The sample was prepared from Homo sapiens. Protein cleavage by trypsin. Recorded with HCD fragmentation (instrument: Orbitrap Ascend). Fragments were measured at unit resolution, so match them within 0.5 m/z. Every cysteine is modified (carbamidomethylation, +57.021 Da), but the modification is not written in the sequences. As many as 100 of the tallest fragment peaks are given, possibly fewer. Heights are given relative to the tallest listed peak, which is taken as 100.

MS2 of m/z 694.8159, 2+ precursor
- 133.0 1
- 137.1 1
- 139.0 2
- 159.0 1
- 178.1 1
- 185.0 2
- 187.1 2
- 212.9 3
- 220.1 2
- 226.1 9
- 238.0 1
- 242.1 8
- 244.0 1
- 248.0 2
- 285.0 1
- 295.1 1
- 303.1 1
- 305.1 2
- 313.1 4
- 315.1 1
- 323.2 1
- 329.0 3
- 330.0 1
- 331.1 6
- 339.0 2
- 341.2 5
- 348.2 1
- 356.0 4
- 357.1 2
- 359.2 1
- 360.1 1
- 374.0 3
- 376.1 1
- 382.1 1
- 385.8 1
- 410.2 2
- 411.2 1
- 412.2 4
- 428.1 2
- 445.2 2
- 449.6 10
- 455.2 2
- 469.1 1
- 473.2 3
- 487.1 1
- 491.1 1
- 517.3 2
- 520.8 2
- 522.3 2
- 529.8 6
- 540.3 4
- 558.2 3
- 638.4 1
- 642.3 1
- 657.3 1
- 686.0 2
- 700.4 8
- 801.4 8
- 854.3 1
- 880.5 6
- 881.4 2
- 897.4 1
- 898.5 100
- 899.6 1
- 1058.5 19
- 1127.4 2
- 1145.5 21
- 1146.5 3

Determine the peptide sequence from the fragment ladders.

A neutral mass of 1387.617 Da follows from the precursor at m/z 694.8159 with charge 2+.

y ions in order from the C-terminus, measured from water plus a proton (19.018):
y? 185.0: +166.0 = an unassigned stretch
y? 242.1: +57.1 = G
y? 341.2: +99.1 = V
y? 412.2: +71.0 = A
y? 540.3: +128.1 = K/Q
y? 700.4: +160.1 = C(+57.02)
y? 801.4: +101.0 = T
y? 898.5: +97.1 = P
y? 1058.5: +160.0 = C(+57.02)
y? 1145.5: +87.0 = S
MH+ minus the last y ion: 243.1 = a gap consistent with D + K/Q, or E + N, or G + W, or R + S

The steps fix [243.1 Da]SCPTC(K/Q)AVG[166.0 Da], where a mass stands for residues that they leave open.

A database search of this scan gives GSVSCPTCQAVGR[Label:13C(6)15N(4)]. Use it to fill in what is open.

243.1: GSV, 243.122 by calculation
166.0: R[Label:13C(6)15N(4)], 166.109 by calculation
Whole peptide: calculated 1387.621 Da, measured 1387.617.

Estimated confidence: very high, 99%
Matched peaks: 185.0 (y1), 226.1 (b3-H2O), 242.1 (y2), 313.1 (b4-H2O), 331.1 (b4), 341.2 (y3), 412.2 (y4), 449.6 (y8++), 473.2 (b5-H2O), 522.3 (y5-H2O), 529.8 (y9++), 540.3 (y5), 700.4 (y6), 801.4 (y7), 880.5 (y8-H2O), 898.5 (y8), 899.6 (y8 M+1), 1058.5 (y9), 1145.5 (y10), 1146.5 (y10 M+1)